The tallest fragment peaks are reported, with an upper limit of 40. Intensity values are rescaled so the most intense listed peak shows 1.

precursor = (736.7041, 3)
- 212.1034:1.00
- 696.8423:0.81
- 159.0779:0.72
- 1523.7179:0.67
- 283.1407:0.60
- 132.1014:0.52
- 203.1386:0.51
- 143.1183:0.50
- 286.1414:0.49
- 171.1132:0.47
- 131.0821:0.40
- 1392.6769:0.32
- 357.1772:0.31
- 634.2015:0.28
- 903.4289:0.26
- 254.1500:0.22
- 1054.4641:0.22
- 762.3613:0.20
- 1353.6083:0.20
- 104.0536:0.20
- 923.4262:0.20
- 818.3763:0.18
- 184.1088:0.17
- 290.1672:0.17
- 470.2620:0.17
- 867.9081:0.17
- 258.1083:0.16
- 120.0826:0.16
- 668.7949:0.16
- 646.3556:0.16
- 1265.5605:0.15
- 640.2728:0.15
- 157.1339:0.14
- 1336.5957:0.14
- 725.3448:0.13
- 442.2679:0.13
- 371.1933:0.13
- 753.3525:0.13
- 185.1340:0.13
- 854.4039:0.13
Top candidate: VADALTNAVAHVDDMPNALSAL (0.99)
PTMs: none; Elemental formula: C94H154N26O33S; Monoisotopic mass: 2207.0892 Da; Precursor error: +0.6 ppm; Intensity explained: 76%; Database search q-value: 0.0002; Source protein: Hemoglobin subunit alpha (HBA1, P69905); Residues whose order the peaks leave open: V1-A2, T6-D14, P16-N17, L19-S20
Annotated peaks:
- 212.1034:1.00 (int(PN))
- 696.8423:0.81 (b(14)^2+)
- 159.0779:0.72 (int(SA))
- 1523.7179:0.67 (b(15))
- 283.1407:0.60 (int(PNA))
- 132.1014:0.52 (y(1))
- 203.1386:0.51 (y(2))
- 143.1183:0.50 (a(2))
- 286.1414:0.49 (b(3))
- 171.1132:0.47 (b(2))
- 131.0821:0.40 (int(SA-28))
- 1392.6769:0.32 (b(14))
- 357.1772:0.31 (b(4))
- 634.2015:0.28 (?)
- 903.4289:0.26 (b(18)^2+)
- 254.1500:0.22 (?)
- 1054.4641:0.22 (?)
- 762.3613:0.20 (b(15)^2+)
- 1353.6083:0.20 (?)
- 104.0536:0.20 (immonium M)
- 923.4262:0.20 (?)
- 818.3763:0.18 (?)
- 184.1088:0.17 (int(PN-28))
- 290.1672:0.17 (?)
- 470.2620:0.17 (b(5))
- 867.9081:0.17 (b(17)^2+)
- 258.1083:0.16 (int(ADA))
- 120.0826:0.16 (?)
- 668.7949:0.16 (?)
- 646.3556:0.16 (?)
- 1265.5605:0.15 (?)
- 640.2728:0.15 (?)
- 157.1339:0.14 (?)
- 1336.5957:0.14 (?)
- 725.3448:0.13 (?)
- 442.2679:0.13 (a(5))
- 371.1933:0.13 (int(ADAL))
- 753.3525:0.13 (b(15)-18^2+)
- 185.1340:0.13 (?)
- 854.4039:0.13 (?)

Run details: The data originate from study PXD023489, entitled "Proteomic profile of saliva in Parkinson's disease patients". Derived from Homo sapiens. Experimental condition: material: saliva. Proteolysis: trypsin. The measurements were made on Q Exactive.